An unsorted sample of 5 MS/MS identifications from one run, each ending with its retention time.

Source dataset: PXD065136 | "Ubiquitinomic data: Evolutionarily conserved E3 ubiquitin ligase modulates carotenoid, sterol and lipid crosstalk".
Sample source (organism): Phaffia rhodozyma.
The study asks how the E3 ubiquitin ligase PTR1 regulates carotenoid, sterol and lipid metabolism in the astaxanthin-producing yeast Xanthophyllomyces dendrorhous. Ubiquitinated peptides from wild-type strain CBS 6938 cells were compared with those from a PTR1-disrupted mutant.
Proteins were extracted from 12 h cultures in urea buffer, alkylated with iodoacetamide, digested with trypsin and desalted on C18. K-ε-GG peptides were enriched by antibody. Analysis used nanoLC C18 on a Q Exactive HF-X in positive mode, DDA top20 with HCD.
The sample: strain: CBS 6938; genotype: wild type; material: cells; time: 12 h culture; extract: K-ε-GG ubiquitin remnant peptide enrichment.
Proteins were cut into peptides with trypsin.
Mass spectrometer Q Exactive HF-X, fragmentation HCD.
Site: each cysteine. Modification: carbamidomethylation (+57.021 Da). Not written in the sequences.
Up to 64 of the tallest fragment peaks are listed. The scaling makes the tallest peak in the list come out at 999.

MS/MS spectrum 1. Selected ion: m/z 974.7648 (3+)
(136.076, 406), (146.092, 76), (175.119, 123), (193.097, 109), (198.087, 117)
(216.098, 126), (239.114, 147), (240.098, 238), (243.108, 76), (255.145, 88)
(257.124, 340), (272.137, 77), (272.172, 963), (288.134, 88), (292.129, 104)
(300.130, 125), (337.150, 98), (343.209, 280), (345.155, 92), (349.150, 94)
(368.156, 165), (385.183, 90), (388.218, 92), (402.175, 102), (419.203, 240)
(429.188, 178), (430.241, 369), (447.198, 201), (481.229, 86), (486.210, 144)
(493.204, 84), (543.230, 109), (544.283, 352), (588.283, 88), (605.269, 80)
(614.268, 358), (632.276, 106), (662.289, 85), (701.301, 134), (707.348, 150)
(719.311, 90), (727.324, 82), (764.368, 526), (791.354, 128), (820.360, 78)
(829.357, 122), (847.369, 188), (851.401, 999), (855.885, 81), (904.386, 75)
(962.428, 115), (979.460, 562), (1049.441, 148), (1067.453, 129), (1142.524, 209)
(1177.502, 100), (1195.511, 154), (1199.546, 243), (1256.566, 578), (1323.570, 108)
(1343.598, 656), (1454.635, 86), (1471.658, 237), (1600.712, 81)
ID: GGAGGFGGASQGYQQQQSGGYQSGYNSAPR (confident)
Peak labels:
y1 +R 175.119
y2 +P 272.172
y3 +A 343.209
y4 +S 430.241
y5 +N 544.283
y6 +Y 707.348
y7 +G 764.368
y8 +S 851.401
y9 +Q 979.460
y10 +Y 1142.524
y11 +G 1199.546
y12 +G 1256.566
y13 +S 1343.598
y14 +Q 1471.658
b4 243.108
b5 +G 300.130
b6 +F 447.198
b9 +GGA 632.276
b10 +S 719.311
b11 +Q 847.369
b12 +G 904.386
b13 +Y 1067.453
b14 +Q 1195.511
b15 +Q 1323.570
y2-NH3 255.145
y9-NH3 962.428
y9-H2O²⁺ 481.229
y14-NH3 1454.635
y14-H2O²⁺ 727.324
y15-H2O²⁺ 791.354
y16-NH3²⁺ 855.885
b6-H2O 429.188
b7-H2O 486.210
b8-H2O 543.230
b9-H2O 614.268
b10-H2O 701.301
b11-H2O 829.357
b13-H2O 1049.441
b14-H2O 1177.502
a5 272.137
a6 419.203
internal-SQ-H2O 198.087
internal-SQ 216.098
internal-QQ 257.124
internal-YQ 292.129
internal-QGY 349.150
internal-QQQ 385.183
Y immonium 136.076
Eluted at 53.2 min

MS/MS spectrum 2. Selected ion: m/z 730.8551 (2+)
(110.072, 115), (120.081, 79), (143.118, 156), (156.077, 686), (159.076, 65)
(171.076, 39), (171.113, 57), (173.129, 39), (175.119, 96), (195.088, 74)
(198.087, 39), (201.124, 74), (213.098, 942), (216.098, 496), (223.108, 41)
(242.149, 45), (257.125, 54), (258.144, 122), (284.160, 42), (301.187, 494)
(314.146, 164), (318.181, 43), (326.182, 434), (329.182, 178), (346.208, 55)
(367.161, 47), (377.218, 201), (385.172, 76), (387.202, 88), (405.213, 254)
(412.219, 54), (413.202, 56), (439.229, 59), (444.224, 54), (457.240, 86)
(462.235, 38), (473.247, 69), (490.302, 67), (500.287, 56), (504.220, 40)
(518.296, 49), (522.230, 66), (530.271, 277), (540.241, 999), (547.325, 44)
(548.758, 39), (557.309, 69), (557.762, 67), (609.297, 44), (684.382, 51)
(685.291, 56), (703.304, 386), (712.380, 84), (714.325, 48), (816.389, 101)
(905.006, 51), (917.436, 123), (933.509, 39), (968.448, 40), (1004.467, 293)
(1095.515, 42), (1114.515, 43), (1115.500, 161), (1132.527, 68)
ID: TGGIQSTIYPEGTH (confident)
Peak labels:
y1 +H 156.077
y2 +T 257.125
y3 +G 314.146
y5 +PE 540.241
y6 +Y 703.304
y7 +I 816.389
y8 +T 917.436
y9 +S 1004.467
y10 +Q 1132.527
b2 +TG 159.076
b3 +G 216.098
b4 +I 329.182
b5 +Q 457.240
y5-H2O 522.230
y6-H2O 685.291
y10-H2O 1114.515
y10-NH3 1115.500
y10-H2O²⁺ 557.762
b3-H2O 198.087
b5-H2O 439.229
a4 301.187
internal-GI-CO 143.118
internal-GI 171.113
internal-IQ 242.149
internal-PEGT 385.172
H immonium 110.072
Eluted at 52.2 min

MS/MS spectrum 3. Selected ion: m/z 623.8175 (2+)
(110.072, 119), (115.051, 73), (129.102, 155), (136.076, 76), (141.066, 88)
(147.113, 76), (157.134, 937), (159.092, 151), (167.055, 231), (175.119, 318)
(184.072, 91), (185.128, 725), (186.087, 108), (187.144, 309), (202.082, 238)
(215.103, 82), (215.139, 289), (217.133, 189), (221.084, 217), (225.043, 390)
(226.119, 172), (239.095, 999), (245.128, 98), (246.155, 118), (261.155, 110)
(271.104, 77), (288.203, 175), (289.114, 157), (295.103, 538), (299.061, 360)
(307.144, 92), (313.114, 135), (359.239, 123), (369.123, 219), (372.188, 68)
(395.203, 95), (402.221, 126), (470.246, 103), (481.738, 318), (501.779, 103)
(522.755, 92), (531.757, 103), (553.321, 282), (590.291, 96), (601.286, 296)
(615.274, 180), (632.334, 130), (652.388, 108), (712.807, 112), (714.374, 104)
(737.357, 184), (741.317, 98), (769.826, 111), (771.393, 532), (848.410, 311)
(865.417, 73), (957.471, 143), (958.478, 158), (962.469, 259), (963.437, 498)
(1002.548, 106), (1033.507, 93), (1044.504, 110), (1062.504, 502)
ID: AIVDSEK[GG]ENK (confident)
Peak labels:
y1 +K 147.113
y2 +N 261.155
y4 +K[GG]E 632.334
y6 +SE 848.410
y7 +D 963.437
y8 +V 1062.504
y8²⁺ 531.757
b2 +AI 185.128
y1-H2O 129.102
y3-H2O 372.188
y8-H2O 1044.504
y8-H2O²⁺ 522.755
a2 157.134
internal-EK[GG]EN 615.274
Eluted at 46.3 min

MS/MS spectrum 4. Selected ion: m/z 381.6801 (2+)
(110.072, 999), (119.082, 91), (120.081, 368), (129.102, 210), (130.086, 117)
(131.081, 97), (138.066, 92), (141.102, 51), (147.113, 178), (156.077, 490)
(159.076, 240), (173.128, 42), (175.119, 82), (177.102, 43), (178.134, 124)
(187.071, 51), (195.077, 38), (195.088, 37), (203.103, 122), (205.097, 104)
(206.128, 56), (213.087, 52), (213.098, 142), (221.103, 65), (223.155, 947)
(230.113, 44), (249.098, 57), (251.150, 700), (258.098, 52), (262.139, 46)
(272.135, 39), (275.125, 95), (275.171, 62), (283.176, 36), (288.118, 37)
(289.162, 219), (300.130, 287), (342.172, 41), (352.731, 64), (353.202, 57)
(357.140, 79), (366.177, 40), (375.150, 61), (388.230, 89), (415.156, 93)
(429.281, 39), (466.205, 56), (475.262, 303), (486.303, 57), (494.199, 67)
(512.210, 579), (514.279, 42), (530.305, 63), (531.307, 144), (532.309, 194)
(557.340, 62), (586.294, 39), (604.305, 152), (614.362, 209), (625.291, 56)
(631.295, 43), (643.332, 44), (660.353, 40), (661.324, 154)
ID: HLPDSGH (confident)
Peak labels:
y1 +H 156.077
y2 +G 213.098
y3 +S 300.130
y4 +D 415.156
y5 +P 512.210
y6 +L 625.291
b2 +HL 251.150
y1-H2O 138.066
y2-H2O 195.088
y5-H2O 494.199
a2 223.155
internal-PD 213.087
internal-PDSG 357.140
H immonium 110.072
Eluted at 7.6 min

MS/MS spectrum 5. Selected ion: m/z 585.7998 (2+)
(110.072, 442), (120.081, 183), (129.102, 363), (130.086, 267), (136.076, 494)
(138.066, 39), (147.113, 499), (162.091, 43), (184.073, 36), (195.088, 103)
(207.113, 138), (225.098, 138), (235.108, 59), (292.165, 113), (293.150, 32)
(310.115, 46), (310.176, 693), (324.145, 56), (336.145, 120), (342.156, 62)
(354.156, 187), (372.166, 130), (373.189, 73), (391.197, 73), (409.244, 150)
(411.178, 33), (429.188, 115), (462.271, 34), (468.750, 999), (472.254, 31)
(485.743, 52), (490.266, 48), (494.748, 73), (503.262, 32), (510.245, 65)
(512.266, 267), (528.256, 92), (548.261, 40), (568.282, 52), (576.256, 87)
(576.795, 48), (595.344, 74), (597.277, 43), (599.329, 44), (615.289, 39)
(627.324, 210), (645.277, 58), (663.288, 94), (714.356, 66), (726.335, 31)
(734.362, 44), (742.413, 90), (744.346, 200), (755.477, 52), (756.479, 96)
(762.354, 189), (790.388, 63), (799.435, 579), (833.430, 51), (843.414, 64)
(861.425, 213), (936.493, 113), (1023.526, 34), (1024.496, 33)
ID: FSHGFSVVYK (confident)
Peak labels:
y1 +K 147.113
y2 +Y 310.176
y3 +V 409.244
y5 +SV 595.344
y6 +F 742.413
y7 +G 799.435
y8 +H 936.493
y8²⁺ 468.750
y9 +S 1023.526
y9²⁺ 512.266
b2 +FS 235.108
b3 +H 372.166
b4 +G 429.188
b5 +F 576.256
b6 +S 663.288
b7 +V 762.354
b8 +V 861.425
b9 +Y 1024.496
y1-H2O 129.102
y1-NH3 130.086
y2-H2O 292.165
y2-NH3 293.150
y9-H2O²⁺ 503.262
b3-H2O 354.156
b4-H2O 411.178
b6-H2O 645.277
b7-H2O 744.346
b8-H2O 843.414
a2 207.113
a5 548.261
a7 734.362
a8 833.430
parent-H2O²⁺ 576.795
internal-HG 195.088
internal-SH 225.098
internal-HGF 342.156
internal-GFSV 391.197
H immonium 110.072
F immonium 120.081
Y immonium 136.076
Eluted at 81.9 min